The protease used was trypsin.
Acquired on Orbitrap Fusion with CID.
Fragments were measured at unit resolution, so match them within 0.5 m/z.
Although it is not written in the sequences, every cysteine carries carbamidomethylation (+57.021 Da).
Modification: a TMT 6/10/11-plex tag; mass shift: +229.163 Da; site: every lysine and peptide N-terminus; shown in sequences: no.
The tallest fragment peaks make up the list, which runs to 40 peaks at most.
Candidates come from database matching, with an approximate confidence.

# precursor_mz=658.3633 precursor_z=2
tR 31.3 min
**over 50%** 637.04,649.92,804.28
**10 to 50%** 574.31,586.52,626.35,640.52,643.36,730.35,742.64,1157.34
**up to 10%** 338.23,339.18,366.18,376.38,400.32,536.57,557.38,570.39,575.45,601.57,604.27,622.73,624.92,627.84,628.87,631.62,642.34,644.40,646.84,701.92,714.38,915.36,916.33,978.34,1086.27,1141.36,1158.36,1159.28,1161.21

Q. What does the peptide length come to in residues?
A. Peptide length = 11 residues.

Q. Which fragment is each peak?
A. 574.31 = y5, 730.35 = y7 +GV, 916.33 = y9 +GE, 400.32 = b2 +GL, 586.52 = b4 +GE, 643.36 = b5 +G, 742.64 = b6 +V, 557.38 = y5-NH3, 626.35 = b5-NH3, 714.38 = a6, 575.45 = y5 M+1, 644.40 = b5 M+1

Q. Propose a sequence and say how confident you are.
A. GLGEGVPSSQR [very high, 98%]

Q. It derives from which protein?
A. Zinc finger SWIM domain-containing protein 8 (ZSWIM8, A7E2V4), residues 551 to 561.

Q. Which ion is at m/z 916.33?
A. The ion y9 gives the peak at m/z 916.33; it corresponds to the last 9 residues (GEGVPSSQR), charge 1+.

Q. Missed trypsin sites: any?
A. No missed sites.